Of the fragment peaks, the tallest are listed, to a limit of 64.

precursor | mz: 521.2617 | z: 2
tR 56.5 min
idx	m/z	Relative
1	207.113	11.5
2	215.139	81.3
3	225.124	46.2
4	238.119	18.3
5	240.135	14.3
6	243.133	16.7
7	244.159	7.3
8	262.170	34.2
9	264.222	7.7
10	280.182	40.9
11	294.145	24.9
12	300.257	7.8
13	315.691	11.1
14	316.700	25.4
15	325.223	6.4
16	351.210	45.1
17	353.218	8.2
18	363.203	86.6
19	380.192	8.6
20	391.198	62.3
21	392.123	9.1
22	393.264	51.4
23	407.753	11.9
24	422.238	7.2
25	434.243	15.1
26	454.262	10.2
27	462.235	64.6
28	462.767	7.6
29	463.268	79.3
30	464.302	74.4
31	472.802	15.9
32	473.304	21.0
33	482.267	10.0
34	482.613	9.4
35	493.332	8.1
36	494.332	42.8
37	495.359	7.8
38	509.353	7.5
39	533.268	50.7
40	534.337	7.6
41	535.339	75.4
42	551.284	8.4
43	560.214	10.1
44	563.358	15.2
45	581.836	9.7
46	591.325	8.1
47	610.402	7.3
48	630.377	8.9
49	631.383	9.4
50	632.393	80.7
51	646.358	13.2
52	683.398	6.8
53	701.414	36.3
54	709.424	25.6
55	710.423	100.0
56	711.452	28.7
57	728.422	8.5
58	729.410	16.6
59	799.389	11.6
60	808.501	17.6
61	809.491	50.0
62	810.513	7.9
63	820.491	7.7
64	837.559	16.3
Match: ELS(+79.97)PAALEK(+4.03)
Chance of being right: 0.99
PTMs: phosphorylation on S3 and a SILAC label on K9 | Formula: C42H69[2H]4N10O18P | Mass error: -0.4 ppm | Bonds covered: 6 of 8 | Precursor neutral mass: 1040.509 Da | Residues whose order the peaks leave open: E1-L2, E8-K9
Peak assignments: 215.14 is a(2) | 225.12 is b(2)-18 | 240.14 is PAA internal | 243.13 is b(2) | 262.17 is y(2)-18 | 280.18 is y(2) | 316.70 is y(6)^2 | 351.21 is y(7)-98^2 | 353.22 is PAAL internal | 391.20 is y(7)-18^2 | 392.12 is b(3)-18 | 393.26 is y(3) | 407.75 is y(8)-98^2 | 464.30 is y(4) | 535.34 is y(5) | 551.28 is b(6)-98 | 560.21 is b(5)-18 | 632.39 is y(6) | 701.41 is y(7)-98 | 799.39 is y(7)

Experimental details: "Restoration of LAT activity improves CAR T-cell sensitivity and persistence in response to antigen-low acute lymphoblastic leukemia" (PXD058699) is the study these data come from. The sample originates from Homo sapiens. The sample: strain: Jurkat (CD22BBz CAR clone) co-incubated with NALM6; material: cells; time: 15 min co-incubation; extract: phosphopeptides (TiO2 and Fe-NTA enrichment); fraction: high pH fraction 5. The protein sample was treated with trypsin for digestion. Instrument: Q Exactive HF-X, HCD.